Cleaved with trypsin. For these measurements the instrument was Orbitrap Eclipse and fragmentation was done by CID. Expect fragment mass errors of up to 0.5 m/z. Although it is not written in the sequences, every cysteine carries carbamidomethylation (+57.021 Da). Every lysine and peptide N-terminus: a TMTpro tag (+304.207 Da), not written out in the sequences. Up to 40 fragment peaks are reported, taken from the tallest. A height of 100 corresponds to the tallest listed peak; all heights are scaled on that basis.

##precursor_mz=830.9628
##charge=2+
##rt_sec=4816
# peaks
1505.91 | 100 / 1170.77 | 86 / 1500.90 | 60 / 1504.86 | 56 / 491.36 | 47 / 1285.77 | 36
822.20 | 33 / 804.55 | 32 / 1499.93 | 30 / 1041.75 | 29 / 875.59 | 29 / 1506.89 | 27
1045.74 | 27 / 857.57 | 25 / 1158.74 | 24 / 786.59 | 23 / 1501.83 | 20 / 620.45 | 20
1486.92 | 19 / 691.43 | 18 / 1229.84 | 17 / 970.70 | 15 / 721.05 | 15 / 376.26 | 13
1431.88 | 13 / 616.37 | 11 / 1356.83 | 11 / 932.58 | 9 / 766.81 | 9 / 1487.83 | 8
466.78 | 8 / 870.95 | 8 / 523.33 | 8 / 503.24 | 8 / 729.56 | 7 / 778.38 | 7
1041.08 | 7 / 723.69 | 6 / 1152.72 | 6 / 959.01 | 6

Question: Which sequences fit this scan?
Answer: ADEALAGLLAQER
Confidence: almost certain

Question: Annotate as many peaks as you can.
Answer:
376.26,b1
491.36,b2
503.24,y4
616.37,y5
620.45,b3
691.43,b4
729.56,y6
786.59,y7 or b5-H2O
804.55,b5
822.20,p-H2O 2+
857.57,y8
875.59,b6
932.58,b7
970.70,y9
1041.75,y10
1045.74,b8
1152.72,y11-H2O
1158.74,b9
1170.77,y11
1229.84,b10
1285.77,y12
1486.92,b12
1487.83,b12 M+1

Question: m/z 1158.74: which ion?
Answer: The ion b9 gives the peak at m/z 1158.74; it corresponds to the first 9 residues (ADEALAGLL), charge 1+.

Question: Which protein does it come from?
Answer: MarR family transcriptional regulator (DEJ46_23840, A0A5P2ATZ9), residues 123 to 135.

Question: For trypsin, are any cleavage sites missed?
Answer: There are none.